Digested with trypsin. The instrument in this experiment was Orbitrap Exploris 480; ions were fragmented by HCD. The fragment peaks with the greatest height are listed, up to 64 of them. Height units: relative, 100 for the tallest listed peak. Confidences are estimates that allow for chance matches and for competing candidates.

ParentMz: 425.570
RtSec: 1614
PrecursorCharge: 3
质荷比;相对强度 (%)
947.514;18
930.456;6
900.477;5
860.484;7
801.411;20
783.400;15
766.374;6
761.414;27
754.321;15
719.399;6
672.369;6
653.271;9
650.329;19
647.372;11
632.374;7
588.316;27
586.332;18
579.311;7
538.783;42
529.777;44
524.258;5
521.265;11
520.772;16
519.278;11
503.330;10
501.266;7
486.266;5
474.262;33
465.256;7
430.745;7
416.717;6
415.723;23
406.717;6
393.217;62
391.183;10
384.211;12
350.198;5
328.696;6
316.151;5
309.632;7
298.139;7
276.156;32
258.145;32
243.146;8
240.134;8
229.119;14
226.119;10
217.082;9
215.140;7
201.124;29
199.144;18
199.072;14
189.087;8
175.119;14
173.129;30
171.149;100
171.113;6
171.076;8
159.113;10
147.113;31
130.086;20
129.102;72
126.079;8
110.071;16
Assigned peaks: y1 +K = 147.11 | y2 +E = 276.16 | y3 +D = 391.18 | y4 +K = 519.28 | y5 +K = 647.37 | y6 +N = 761.41 | y7 +V = 860.48 | y7 2+ = 430.75 | y8 +S = 947.51 | y8 2+ = 474.26 | y9 2+ +E = 538.78 | y10 2+ +V = 588.32 | b2 +VV = 199.14 | y1-H2O = 129.10 | y1-NH3 = 130.09 | y2-H2O = 258.15 | y4-H2O = 501.27 | y8-H2O 2+ = 465.26 | y9-H2O 2+ = 529.78 | y10-H2O 2+ = 579.31 | a2 = 171.15 | ES-CO internal = 189.09 | ES-H2O internal = 199.07 | VE-CO internal = 201.12 | ES internal = 217.08 | VE internal = 229.12 | NK internal = 243.15 | VES-H2O internal = 298.14 | VES internal = 316.15 | NKKD internal = 486.27
Best hit: VVESVNKKDEK
Estimated confidence: very high
Other candidates: nothing close
PTMs: none | Theoretical neutral mass: 1273.6878 Da | Share of listed intensity explained: 61% | Bonds covered: 10 of 10 | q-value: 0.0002 | Residues the ladder does not order: none